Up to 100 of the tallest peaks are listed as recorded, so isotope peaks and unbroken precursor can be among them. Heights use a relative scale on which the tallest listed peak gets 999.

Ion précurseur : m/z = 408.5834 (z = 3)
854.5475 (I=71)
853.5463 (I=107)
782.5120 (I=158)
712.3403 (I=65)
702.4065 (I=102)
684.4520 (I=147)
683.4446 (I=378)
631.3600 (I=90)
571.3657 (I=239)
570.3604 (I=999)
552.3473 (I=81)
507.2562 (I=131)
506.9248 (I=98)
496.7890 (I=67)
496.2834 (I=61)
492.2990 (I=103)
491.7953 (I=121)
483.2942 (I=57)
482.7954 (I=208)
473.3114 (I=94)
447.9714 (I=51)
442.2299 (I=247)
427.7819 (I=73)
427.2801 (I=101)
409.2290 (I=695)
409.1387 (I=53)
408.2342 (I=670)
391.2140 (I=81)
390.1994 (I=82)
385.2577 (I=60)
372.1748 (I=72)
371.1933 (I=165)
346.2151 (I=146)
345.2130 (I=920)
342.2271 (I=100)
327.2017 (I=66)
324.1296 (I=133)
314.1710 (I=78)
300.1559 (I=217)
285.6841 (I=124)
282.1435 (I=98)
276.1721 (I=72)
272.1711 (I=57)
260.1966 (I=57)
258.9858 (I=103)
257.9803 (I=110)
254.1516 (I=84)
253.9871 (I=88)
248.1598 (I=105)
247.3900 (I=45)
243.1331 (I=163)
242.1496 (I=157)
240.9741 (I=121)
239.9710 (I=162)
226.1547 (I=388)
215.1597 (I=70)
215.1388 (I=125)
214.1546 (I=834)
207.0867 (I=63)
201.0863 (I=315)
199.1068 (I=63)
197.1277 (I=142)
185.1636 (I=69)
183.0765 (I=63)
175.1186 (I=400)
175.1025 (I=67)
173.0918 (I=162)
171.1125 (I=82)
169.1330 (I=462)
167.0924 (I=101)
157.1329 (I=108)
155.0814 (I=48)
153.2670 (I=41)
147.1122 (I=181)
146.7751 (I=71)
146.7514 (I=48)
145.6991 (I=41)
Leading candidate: [Carbamidomethyl]-AIEAVLPKPTK [0.70]
Peak identities: y1 = 147.11; internal AV = 171.11; internal EA-CO = 173.09; internal EA-H2O = 183.08; internal PT = 199.11; internal EA = 201.09; a2 = 214.15; internal IE-CO = 215.14; a2 iso1 = 215.16; internal PK = 226.15; b2 = 242.15; internal IE = 243.13; y2 = 248.16; internal EAV-H2O = 282.14; y5++ = 285.68; internal EAV = 300.16; internal IEA = 314.17; y3-H2O = 327.20; y6++ = 342.23; y3 = 345.21; y3 iso1 = 346.22; b3 = 371.19; y8++ = 427.28; y8++ iso1 = 427.78; b4 = 442.23; y4 = 473.31; y9-H2O++ = 482.80; y9-H2O++ iso1 = 483.29; y9++ = 491.80; y9++ iso1 = 492.30; y5-H2O = 552.35; y5 = 570.36; y5 iso1 = 571.37; y6 = 683.44; y6 iso1 = 684.45; y7 = 782.51; y8 = 853.55; y8 iso1 = 854.55

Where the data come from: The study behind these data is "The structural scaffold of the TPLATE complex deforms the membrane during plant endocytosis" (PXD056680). The specimen is from Arabidopsis thaliana. Protein cleavage by trypsin.